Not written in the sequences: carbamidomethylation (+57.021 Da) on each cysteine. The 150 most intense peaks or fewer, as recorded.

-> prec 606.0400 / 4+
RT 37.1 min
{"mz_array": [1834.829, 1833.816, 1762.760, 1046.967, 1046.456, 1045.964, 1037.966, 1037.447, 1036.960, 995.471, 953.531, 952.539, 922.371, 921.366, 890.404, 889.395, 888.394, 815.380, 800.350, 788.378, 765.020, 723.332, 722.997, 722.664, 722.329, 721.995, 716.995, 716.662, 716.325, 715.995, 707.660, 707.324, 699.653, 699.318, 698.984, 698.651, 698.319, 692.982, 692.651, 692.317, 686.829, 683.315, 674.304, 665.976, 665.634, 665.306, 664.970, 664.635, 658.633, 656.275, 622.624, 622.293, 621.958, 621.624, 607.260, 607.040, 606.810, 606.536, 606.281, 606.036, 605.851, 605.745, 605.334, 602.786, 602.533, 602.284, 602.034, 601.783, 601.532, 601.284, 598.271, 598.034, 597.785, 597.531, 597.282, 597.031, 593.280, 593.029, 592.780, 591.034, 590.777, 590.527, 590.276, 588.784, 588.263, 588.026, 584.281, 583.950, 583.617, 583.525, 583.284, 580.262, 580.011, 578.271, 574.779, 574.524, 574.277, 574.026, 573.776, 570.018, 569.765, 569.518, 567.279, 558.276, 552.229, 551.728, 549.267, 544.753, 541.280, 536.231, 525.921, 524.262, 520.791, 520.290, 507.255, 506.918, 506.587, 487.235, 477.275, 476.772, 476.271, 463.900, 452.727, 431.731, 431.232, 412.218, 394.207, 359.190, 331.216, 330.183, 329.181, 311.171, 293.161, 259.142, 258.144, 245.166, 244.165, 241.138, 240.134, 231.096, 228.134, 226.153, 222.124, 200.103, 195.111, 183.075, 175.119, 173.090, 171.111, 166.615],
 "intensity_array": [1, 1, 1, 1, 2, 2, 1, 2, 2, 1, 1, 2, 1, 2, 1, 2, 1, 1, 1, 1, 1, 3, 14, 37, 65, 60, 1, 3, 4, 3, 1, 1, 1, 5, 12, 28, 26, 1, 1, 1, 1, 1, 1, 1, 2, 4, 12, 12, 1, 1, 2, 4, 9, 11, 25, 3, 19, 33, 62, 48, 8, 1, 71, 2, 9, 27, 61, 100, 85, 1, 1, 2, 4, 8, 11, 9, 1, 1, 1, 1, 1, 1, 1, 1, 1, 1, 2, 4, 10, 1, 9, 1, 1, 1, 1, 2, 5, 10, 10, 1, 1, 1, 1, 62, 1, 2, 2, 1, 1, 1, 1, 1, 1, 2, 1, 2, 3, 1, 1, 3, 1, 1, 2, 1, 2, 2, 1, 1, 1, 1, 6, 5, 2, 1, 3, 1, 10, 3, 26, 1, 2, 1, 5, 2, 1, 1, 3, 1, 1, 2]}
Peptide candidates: {"EKATEDTEQGREGEATATADRR": "99%"}
PTMs: none | Molecular formula: C94H157N33O42 | Monoisotopic mass: 2420.1164 Da | Error: +6.0 ppm | Explained intensity: 72% | Cleavages seen: 14 of 21 | Taxon: Homo sapiens | Precursor neutral mass: 2420.131 Da | Stretches of unproven order: T7-E8, G10-R11, G13-E14, A15-T18, A19-D20
Marked peaks:
y(1): 175.119
y(2): 331.216
y(4)(2+): 259.142
y(8)(2+): 431.232
y(10)(2+): 524.262
y(11)(2+): 588.784
y(13)(3+): 463.900
y(14)(3+): 506.587
y(16)(3+): 583.284
y(17)(3+): 621.624
y(18)(3+): 664.635
y(19)(3+): 698.319
y(20)(3+): 721.995
y(21)(4+): 573.776
b(2): 258.144
b(3): 329.181
b(6): 674.304
b(20)(2+): 1045.964
y(9)-17(2+): 487.235
y(11)-17(2+): 580.262
y(13)-17(2+): 686.829
y(15)-17(2+): 815.380
b(2)-18: 240.134
b(3)-18: 311.171
b(4)-18: 412.218
b(6)-18: 656.275
b(10)-18(2+): 536.231
b(13)-18(2+): 707.324
b(20)-18(2+): 1036.960
b(20)-17(2+): 1037.447
precursor-18(4+): 601.532
precursor-17(4+): 601.783
precursor(4+): 606.036
internal-AT: 173.090
internal-TE: 231.096
b(2)-18 13C: 241.138
b(3) 13C: 330.183
y(8)(2+) 13C: 431.731
y(14)(3+) 13C: 506.918
y(14)(3+) 13C2: 507.255
y(21)(4+) 13C: 574.026
y(21)(4+) 13C2: 574.277
y(21)(4+) 13C3: 574.524
y(16)(3+) 13C: 583.617
y(16)(3+) 13C2: 583.950
y(16)(3+) 13C3: 584.281
precursor-17(4+) 13C: 602.034
precursor-17(4+) 13C2: 602.284
precursor-17(4+) 13C3: 602.533
precursor(4+) 13C: 606.281
precursor(4+) 13C2: 606.536
y(17)(3+) 13C: 621.958
y(17)(3+) 13C2: 622.293
y(17)(3+) 13C3: 622.624
y(18)(3+) 13C: 664.970
y(18)(3+) 13C2: 665.306
y(18)(3+) 13C3: 665.634
y(19)(3+) 13C: 698.651
y(19)(3+) 13C2: 698.984
y(19)(3+) 13C3: 699.318
y(20)(3+) 13C: 722.329
y(20)(3+) 13C2: 722.664
y(20)(3+) 13C3: 722.997

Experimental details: Source organism: Homo sapiens. The sample: material: glioblastoma cell line cells. Tandem mass spectra were obtained by HCD.